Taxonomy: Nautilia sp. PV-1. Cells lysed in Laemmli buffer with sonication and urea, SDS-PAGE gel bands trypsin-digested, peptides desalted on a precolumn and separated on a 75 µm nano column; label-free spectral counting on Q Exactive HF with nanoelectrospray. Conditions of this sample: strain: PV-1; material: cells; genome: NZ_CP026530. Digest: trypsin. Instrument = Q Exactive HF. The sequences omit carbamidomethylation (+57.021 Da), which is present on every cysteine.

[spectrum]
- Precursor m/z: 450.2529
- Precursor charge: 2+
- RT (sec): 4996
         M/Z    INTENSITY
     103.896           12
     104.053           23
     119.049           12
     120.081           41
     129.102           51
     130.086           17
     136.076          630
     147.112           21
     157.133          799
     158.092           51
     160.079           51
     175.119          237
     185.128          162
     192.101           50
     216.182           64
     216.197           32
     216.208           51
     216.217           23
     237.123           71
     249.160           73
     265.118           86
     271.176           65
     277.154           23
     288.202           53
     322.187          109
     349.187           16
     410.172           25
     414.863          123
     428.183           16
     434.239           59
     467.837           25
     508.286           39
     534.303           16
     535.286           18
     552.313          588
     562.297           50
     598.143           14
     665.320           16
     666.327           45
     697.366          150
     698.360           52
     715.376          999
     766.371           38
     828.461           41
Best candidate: ALYTYLR
Conf.: 0.99
Mods: none
Chemical formula: C43H66N10O11
Monoisotopic mass: 898.4913 Da
Explained intensity: 81%
From protein: Threonine synthase (thrC, B9L5S6)
Location: 78-84
Precursor neutral mass: 898.491 Da
Peak identities: 136.08: Imm-Y, 157.13: a2, 158.09: y1-NH3, 175.12: y1, 185.13: b2, 237.12: internal-YT-CO, 249.16: internal-LY-CO, 265.12: internal-YT, 271.18: y2-NH3, 277.15: internal-LY, 288.20: y2, 349.19: y5-H2O^2+, 410.17: internal-YTY-H2O, 428.18: internal-YTY, 434.24: y3-NH3, 534.30: y4-H2O, 535.29: y4-NH3, 552.31: y4, 697.37: y5-H2O, 715.38: y5, 828.46: y6